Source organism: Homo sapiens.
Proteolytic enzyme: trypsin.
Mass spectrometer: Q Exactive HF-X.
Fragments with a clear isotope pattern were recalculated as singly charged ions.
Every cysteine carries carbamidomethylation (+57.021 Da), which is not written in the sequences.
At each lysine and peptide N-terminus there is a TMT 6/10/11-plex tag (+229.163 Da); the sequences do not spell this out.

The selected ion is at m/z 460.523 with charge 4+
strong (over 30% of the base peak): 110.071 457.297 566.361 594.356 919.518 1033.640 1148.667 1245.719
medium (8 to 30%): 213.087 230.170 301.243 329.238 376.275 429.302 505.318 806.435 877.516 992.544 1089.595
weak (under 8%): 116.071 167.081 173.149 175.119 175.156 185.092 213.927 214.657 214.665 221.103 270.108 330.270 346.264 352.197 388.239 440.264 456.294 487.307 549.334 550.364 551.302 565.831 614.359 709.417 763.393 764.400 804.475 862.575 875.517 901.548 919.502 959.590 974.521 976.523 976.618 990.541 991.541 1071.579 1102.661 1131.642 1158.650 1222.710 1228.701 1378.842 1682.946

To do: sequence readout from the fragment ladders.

A neutral mass of 1838.063 Da follows from the precursor at m/z 460.523 with charge 4+.

y ions read from the C-terminal end; the starting point is water plus a proton (19.018):
y1 376.275: +357.257 = K(+229.16)
y2 505.318: +129.043 = E
y3 862.575: +357.257 = K(+229.16)
y4 976.618: +114.043 = N
y5 1033.640: +57.022 = G
y6 1148.667: +115.027 = tentatively D
y7 1245.719: +97.052 = P
From the last y ion to the whole peptide (MH+): 593.35 = a gap, left open

b fragments, read from the N-terminus, starting with one proton (1.007):
b1 329.238: +328.231 = V with the terminal +229.16
b2 457.297: +128.059 = Q
b3 594.356: +137.059 = H
b5 806.435: +212.079 = a gap (could be D + P, in either order)

That gives VQHP{115.027}GNKEK; these steps do not settle the rest.

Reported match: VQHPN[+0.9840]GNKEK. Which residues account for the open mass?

N[+0.9840] accounts for the 115.027 gap (calc. 115.027).
The whole peptide comes to 1838.062 Da, against 1838.063 measured.

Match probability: 99%
Fragment matches: 110.071 is imm(H); 185.092 is PN[+0.9840]-CO internal; 213.087 is PN[+0.9840] internal; 230.170 is whole tag; 270.108 is PN[+0.9840]G internal; 301.243 is a1; 329.238 is b1; 376.275 is y1; 429.302 is a2; 457.297 is b2; 487.307 is y2-H2O; 505.318 is y2; 565.831 is y6-H2O(2+); 566.361 is a3; 594.356 is b3; 614.359 is y7-H2O(2+); 806.435 is b5; 862.575 is y3; 959.590 is y4-NH3; 976.618 is y4; 1033.640 is y5; 1131.642 is y6-NH3; 1148.667 is y6; 1228.701 is y7-NH3; 1245.719 is y7